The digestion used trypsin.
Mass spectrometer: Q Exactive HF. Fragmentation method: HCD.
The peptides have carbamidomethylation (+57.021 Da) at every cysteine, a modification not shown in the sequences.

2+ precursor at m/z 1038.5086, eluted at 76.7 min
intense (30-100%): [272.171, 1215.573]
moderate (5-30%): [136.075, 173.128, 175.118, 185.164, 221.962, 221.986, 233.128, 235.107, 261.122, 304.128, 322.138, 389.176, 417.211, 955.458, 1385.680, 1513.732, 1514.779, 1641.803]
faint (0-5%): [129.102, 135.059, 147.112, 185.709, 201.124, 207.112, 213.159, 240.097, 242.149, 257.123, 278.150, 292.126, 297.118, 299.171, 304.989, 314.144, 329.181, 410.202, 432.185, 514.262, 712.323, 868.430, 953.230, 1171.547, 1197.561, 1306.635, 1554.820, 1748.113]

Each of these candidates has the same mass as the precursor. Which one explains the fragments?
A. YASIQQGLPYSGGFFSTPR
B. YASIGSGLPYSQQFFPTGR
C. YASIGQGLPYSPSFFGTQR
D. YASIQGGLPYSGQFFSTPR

Best fit: A
The counts of b and y ions that match are 10 for A, 4 for B, 4 for C and 6 for D.

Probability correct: 0.99
Fragment matches: 175.118 -> y1; 272.171 -> y2; 868.430 -> y8; 955.458 -> y9; 1215.573 -> y11; 1385.680 -> y13; 1513.732 -> y14; 1641.803 -> y15; 235.107 -> b2; 322.138 -> b3; 1197.561 -> y11-H2O; 304.128 -> b3-H2O; 417.211 -> b4-H2O; 207.112 -> a2; 173.128 -> internal SI-CO; 201.124 -> internal SI; 233.128 -> internal PY-CO; 242.149 -> internal IQ; 257.123 -> internal QQ; 261.122 -> internal PY; 299.171 -> internal QGL; 314.144 -> internal QQG; 329.181 -> internal SIQ; 136.075 -> immonium Y